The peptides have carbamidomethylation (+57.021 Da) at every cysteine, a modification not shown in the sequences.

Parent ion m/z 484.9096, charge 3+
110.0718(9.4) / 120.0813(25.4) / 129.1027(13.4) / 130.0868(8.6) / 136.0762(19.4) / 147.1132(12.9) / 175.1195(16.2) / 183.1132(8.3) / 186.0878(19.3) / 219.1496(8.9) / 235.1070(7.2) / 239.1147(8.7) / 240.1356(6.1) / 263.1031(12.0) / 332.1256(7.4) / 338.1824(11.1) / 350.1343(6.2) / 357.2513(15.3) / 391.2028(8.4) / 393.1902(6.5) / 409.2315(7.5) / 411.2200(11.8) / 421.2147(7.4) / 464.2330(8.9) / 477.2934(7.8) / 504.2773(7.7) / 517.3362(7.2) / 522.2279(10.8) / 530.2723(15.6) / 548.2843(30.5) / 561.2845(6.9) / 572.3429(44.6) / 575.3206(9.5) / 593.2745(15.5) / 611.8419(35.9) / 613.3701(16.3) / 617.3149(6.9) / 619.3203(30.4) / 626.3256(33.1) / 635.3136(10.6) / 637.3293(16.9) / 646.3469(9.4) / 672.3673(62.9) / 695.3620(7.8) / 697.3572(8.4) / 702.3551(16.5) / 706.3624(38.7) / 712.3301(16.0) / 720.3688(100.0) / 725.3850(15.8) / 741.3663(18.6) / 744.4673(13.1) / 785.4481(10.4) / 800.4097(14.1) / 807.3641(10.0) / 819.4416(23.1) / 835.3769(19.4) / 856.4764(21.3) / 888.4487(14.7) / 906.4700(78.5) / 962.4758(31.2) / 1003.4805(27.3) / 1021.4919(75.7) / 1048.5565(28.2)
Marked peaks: y1 = 147.11 | y3 = 411.22 | y4 = 548.28 | y5 = 619.32 | y6 = 720.37 | y7 = 819.44 | y8 = 906.47 | y9 = 1021.49 | b2 = 186.09 | y1-18 = 129.10 | y1-17 = 130.09 | y4-18 = 530.27 | y6-18 = 702.36 | y9-18 = 1003.48 | int FD-28 = 235.11 | int HT = 239.11 | int FD = 263.10 | int FDS-18 = 332.13 | int FDS = 350.13 | imm. H = 110.07 | imm. F = 120.08 | imm. Y = 136.08
Peptide: GQVFDSVTAHTYK, 0.99
Modifications: none | Precursor mass error: +1.7 ppm | Matched intensity: 45% | Bonds covered: 9 of 12 | Observed mass: 1451.707 Da | Order taken from the database: G1-Q2, V3-F4, T11-Y12

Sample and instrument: The study's record names Homo sapiens and Toxoplasma gondii RH. Recorded for this sample: strain: RH AP2XII-1 mAID / AP2XI-2 mAID; material: infected human foreskin fibroblast cells; genotype: AP2XII-1 and AP2XI-2 conditional double knockdown (auxin-inducible degron); treatment: indole-3-acetic acid (AP2 depletion); time: 48 h; medium: DMEM with 10% fetal bovine serum. The digesting enzyme was trypsin. The measurements were made on Q Exactive HF.